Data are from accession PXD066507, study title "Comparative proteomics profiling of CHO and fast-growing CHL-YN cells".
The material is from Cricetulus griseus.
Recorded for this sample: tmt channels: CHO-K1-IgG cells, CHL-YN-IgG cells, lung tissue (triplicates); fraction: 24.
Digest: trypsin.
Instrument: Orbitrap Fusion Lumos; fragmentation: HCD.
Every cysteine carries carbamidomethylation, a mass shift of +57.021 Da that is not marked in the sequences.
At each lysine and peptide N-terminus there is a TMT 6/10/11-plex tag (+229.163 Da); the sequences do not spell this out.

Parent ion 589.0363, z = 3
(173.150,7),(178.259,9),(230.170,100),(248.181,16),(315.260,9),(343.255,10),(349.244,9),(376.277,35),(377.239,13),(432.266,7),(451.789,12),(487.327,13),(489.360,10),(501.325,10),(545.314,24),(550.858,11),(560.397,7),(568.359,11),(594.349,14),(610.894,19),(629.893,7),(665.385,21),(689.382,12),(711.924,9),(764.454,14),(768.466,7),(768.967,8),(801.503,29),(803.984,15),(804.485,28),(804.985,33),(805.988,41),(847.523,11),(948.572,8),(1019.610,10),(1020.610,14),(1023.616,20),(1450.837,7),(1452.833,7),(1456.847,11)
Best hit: LSDKVVASMK, very high, 99%
PTMs: only the fixed ones; Formula: C70[13C]12H144N15[15N]3O21S; Error: +4.7 ppm; Share of listed intensity explained: 46%; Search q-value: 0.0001; Observed mass: 1764.087 Da; Residues the ladder does not order: S2-D3
Marked peaks:
(173.150,7) <n/a>,(178.259,9) <n/a>,(230.170,100) <whole tag>,(248.181,16) <n/a>,(315.260,9) <a1>,(343.255,10) <b1>,(349.244,9) <n/a>,(376.277,35) <y1>,(377.239,13) <n/a>,(432.266,7) <y6(2+)>,(451.789,12) <b4(2+)>,(487.327,13) <n/a>,(489.360,10) <n/a>,(501.325,10) <b5(2+)>,(545.314,24) <b3>,(550.858,11) <b6(2+)>,(560.397,7) <n/a>,(568.359,11) <n/a>,(594.349,14) <y3>,(610.894,19) <y7(2+)>,(629.893,7) <b8(2+)>,(665.385,21) <y4>,(689.382,12) <n/a>,(711.924,9) <y9(2+)>,(764.454,14) <y5>,(768.466,7) <n/a>,(768.967,8) <n/a>,(801.503,29) <n/a>,(803.984,15) <n/a>,(804.485,28) <n/a>,(804.985,33) <n/a>,(805.988,41) <n/a>,(847.523,11) <n/a>,(948.572,8) <n/a>,(1019.610,10) <n/a>,(1020.610,14) <n/a>,(1023.616,20) <n/a>,(1450.837,7) <n/a>,(1452.833,7) <n/a>,(1456.847,11) <n/a>